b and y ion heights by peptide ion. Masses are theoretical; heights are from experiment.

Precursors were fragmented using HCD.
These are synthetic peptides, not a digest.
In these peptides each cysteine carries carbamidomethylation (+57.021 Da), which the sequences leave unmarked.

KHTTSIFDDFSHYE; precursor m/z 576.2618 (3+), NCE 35
912.3370,1.000 <y7>
668.3726,0.949 <b6>
148.0604,0.896 <y1>
448.1827,0.888 <y3>
535.2147,0.749 <y4>
555.2885,0.582 <b5>
797.3101,0.581 <y6>
682.2831,0.487 <y5>
266.1612,0.452 <b2>
1059.4054,0.351 <y8>
311.1237,0.243 <y2>
367.2088,0.134 <b3>
465.7376,0.132 <b8++>
334.6899,0.112 <b6++>
468.2565,0.099 <b4>
523.2511,0.084 <b9++>
815.4410,0.083 <b7>
1045.4949,0.068 <b9>
341.6452,0.068 <y5++>
278.1479,0.056 <b5++>
930.4680,0.052 <b8>
530.2064,0.051 <y8++>
408.2242,0.046 <b7++>

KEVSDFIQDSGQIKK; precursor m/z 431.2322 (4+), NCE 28
706.3406,1.000 <b6>
147.1128,0.998 <y1>
444.2453,0.709 <b4>
559.2722,0.640 <b5>
452.2484,0.564 <y8++>
388.2191,0.372 <y7++>
330.7056,0.266 <y6++>
508.7904,0.228 <y9++>
275.2078,0.217 <y2>
775.4308,0.204 <y7>
660.4039,0.186 <y6>
573.3719,0.151 <y5>
388.2918,0.100 <y3>
287.1896,0.083 <y5++>
339.5294,0.076 <y9+++>
357.2133,0.075 <b3>
819.4247,0.059 <b7>
130.1021,0.058 <y3+++>
258.1448,0.050 <b2>
582.3246,0.043 <y10++>
301.8347,0.038 <y8+++>
903.4894,0.038 <y8>
516.3504,0.030 <y4>

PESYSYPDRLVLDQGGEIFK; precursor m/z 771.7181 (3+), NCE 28
1044.0259,1.000 <y18++>
227.1026,0.657 <b2>
918.9781,0.499 <y16++>
793.9305,0.388 <y14++>
1108.5471,0.363 <y19++>
875.4622,0.247 <y15++>
314.1347,0.232 <b3>
294.1812,0.188 <y2>
1000.5098,0.182 <y17++>
778.4094,0.169 <y7>
953.9445,0.114 <b17++>
147.1128,0.108 <y1>
893.4363,0.094 <y8>
768.3724,0.088 <b13++>
654.3170,0.082 <b11++>
1006.5204,0.075 <y9>
650.3508,0.070 <y6>
407.2653,0.066 <y3>
477.1980,0.063 <b4>
687.8906,0.058 <y12++>
564.2300,0.044 <b5>
604.7828,0.039 <b10++>
727.2933,0.037 <b6>
710.8590,0.033 <b12++>
548.2407,0.031 <b9++>
1010.4866,0.029 <b18++>

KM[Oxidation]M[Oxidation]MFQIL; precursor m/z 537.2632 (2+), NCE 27
829.3405,1.000 <b6>
415.1739,0.492 <b6++>
942.4246,0.371 <b7>
132.1019,0.356 <y1>
245.1860,0.318 <y2>
701.2819,0.287 <b5>
554.2135,0.196 <b4>
351.1446,0.094 <b5++>
276.1376,0.074 <b2>
471.7159,0.063 <b7++>
277.6104,0.052 <b4++>
423.1730,0.031 <b3>

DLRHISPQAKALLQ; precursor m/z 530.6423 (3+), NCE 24
434.7662,1.000 <y8++>
361.7008,0.385 <b6++>
147.0764,0.284 <y1>
868.5251,0.152 <y8>
665.8831,0.125 <b12++>
522.2783,0.100 <b4>
478.2822,0.096 <y9++>
635.3624,0.089 <b5>
474.2565,0.085 <b8++>
643.4138,0.077 <y6>
318.1848,0.068 <b5++>
260.1605,0.057 <y2>
609.3411,0.040 <b11++>
771.4723,0.039 <y7>
410.2272,0.029 <b7++>
955.5571,0.026 <y9>
572.3766,0.025 <y5>
509.7751,0.025 <b9++>
681.4042,0.022 <y12++>
385.2194,0.014 <b3>
1018.5428,0.012 <b9>
229.1183,0.012 <b2>
573.8226,0.011 <b10++>
534.8242,0.010 <y10++>
261.6428,0.007 <b4++>
947.5057,0.007 <b8>
444.2816,0.005 <y4>

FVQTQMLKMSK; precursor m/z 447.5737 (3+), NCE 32
147.1128,1.000 <y1>
234.1448,0.505 <y2>
365.1853,0.438 <y3>
493.2803,0.384 <y4>
737.4048,0.369 <y6>
966.5111,0.361 <y8>
606.3643,0.329 <y5>
865.4634,0.206 <y7>
483.7592,0.192 <y8++>
247.1438,0.184 <y4++>
247.1441,0.184 <b2>
848.4335,0.161 <b7>
476.2504,0.090 <b4>

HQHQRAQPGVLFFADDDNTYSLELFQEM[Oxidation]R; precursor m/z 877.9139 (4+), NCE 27
726.3239,1.000 <y5>
726.6752,0.862 <b19+++>
839.4080,0.713 <y6>
968.4506,0.653 <y7>
700.3707,0.624 <b12++>
1168.5667,0.617 <y9>
579.2555,0.564 <y4>
626.8365,0.521 <b11++>
1081.5347,0.476 <y8>
981.9639,0.438 <b17++>
773.9049,0.405 <b13++>
570.2945,0.405 <b10++>
451.1969,0.401 <y3>
1038.9854,0.400 <b18++>
809.4235,0.345 <b14++>
1089.5092,0.344 <b19++>
866.9370,0.286 <b15++>
1335.6202,0.252 <b23++>
886.4391,0.232 <b7>
322.1544,0.219 <y2>
443.7232,0.209 <b7++>
1331.6300,0.202 <y10>
1171.0409,0.180 <b20++>
924.4504,0.154 <b16++>
175.1190,0.150 <y1>
266.1248,0.143 <b2>
1214.5569,0.139 <b21++>
890.7492,0.136 <b23+++>
1040.5133,0.083 <b9>
1392.1622,0.074 <b24++>
928.4439,0.071 <b24+++>
1252.6658,0.067 <b11>
692.9927,0.064 <b18+++>
1139.5817,0.064 <b10>
541.2710,0.063 <y8++>
666.3187,0.061 <y10++>
758.3805,0.060 <b6>
363.6656,0.052 <y5++>
781.0297,0.048 <b20+++>
520.7603,0.038 <b9++>
584.7870,0.036 <y9++>
420.2076,0.034 <y6++>
516.2724,0.034 <b13+++>
379.6939,0.029 <b6++>

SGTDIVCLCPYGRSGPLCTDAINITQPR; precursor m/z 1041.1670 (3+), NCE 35
361.1354,1.000 <b4>
912.5261,0.999 <y8>
1058.5338,0.837 <y19++>
272.1717,0.660 <y2>
1138.5492,0.592 <y20++>
175.1190,0.524 <y1>
1324.6407,0.519 <y23++>
1275.1066,0.425 <y22++>
501.2780,0.309 <y4>
1195.0912,0.282 <y21++>
1027.5531,0.220 <y9>
728.4050,0.205 <y6>
1555.7897,0.186 <y14>
1128.6007,0.181 <y10>
928.4758,0.180 <y17++>
145.0608,0.175 <b2>
474.2195,0.173 <b5>
614.3621,0.168 <y5>
1288.6315,0.162 <y11>
1642.8218,0.130 <y15>

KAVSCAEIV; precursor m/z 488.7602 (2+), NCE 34
746.3502,1.000 <b7>
118.0863,0.384 <y1>
617.3076,0.293 <b6>
859.4342,0.202 <b8>
231.1703,0.198 <y2>
546.2704,0.160 <b5>
299.2078,0.109 <b3>
386.2398,0.034 <b4>
309.1574,0.026 <b6++>
273.6389,0.019 <b5++>
373.6787,0.015 <b7++>
200.1394,0.013 <b2>

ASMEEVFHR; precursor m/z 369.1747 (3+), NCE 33
175.1190,1.000 <y1>
816.3999,0.418 <y6>
459.2463,0.394 <y3>
687.3573,0.384 <y5>
558.3147,0.293 <y4>
312.1779,0.210 <y2>
159.0764,0.082 <b2>
230.1268,0.030 <y3++>

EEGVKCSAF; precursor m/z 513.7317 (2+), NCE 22
166.0863,1.000 <y1>
861.3771,0.423 <b8>
612.2810,0.379 <y5>
768.3709,0.359 <y7>
259.0925,0.142 <b2>
237.1234,0.137 <y2>
415.1823,0.084 <b4>
484.1860,0.063 <y4>
790.3400,0.050 <b7>

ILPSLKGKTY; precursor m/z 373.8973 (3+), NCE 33
447.2582,1.000 <y8++>
796.4564,0.488 <y7>
596.3402,0.480 <y5>
182.0812,0.394 <y1>
468.2453,0.376 <y4>
283.1288,0.300 <y2>
398.7318,0.256 <y7++>
709.4243,0.214 <y6>
227.1754,0.142 <b2>
411.2238,0.123 <y3>
893.5091,0.082 <y8>
503.8002,0.061 <y9++>
355.2158,0.052 <y6++>
298.6738,0.026 <y5++>

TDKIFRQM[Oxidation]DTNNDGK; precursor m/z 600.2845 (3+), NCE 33
671.2962,1.000 <y11++>
727.8383,0.875 <y12++>
204.1343,0.851 <y2>
791.8857,0.320 <y13++>
458.2609,0.250 <b4>
217.0819,0.199 <b2>
648.2947,0.188 <y6>
147.1128,0.161 <y1>
345.1768,0.152 <b3>
597.7620,0.129 <y10++>
319.1612,0.120 <y3>
798.3596,0.087 <b13++>
576.2793,0.077 <b9++>
547.2471,0.075 <y5>
763.3217,0.073 <y7>
433.2041,0.071 <y4>
849.3992,0.063 <y14++>
683.8246,0.047 <b11++>
740.8461,0.045 <b12++>
381.2189,0.030 <b6++>
605.3293,0.025 <b5>
910.3571,0.023 <y8>
761.4304,0.023 <b6>
826.8703,0.023 <b14++>
518.7659,0.019 <b8++>
626.8032,0.016 <b10++>
889.4890,0.014 <b7>
1036.5244,0.014 <b8>
173.0921,0.013 <b3++>
1038.4156,0.012 <y9>
445.2481,0.010 <b7++>